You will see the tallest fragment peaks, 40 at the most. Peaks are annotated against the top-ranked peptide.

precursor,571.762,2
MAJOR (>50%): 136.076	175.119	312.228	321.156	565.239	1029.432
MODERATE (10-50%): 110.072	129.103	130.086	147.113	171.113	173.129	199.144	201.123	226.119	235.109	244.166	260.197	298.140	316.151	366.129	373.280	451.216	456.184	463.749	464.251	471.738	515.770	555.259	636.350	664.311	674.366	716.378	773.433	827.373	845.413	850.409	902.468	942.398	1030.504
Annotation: immonium Y (136.076) | a2 (173.129) | y1 (175.119) | b2 (201.123) | b3-H2O (298.140) | b3 (316.151) | int(SDY) (366.129) | y5 (565.239) | y6 (664.311) | y7 (827.373) | y8 (942.398) | y9 (1029.432)
Candidate peptides:
1. ISDYVGTCER 99%
Calculated mass: 1141.5074 Da; Cleavages seen: 6 of 9; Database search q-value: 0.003; Order not fixed by the main ion series: G6-E9

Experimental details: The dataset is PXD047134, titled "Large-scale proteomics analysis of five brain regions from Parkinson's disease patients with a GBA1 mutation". Sample origin: Homo sapiens. Sample conditions: material: brain tissue; clinical group: idiopathic Parkinson's disease. Digestion: trypsin. Mass spectrometer: Q Exactive HF. Fragmentation method: HCD.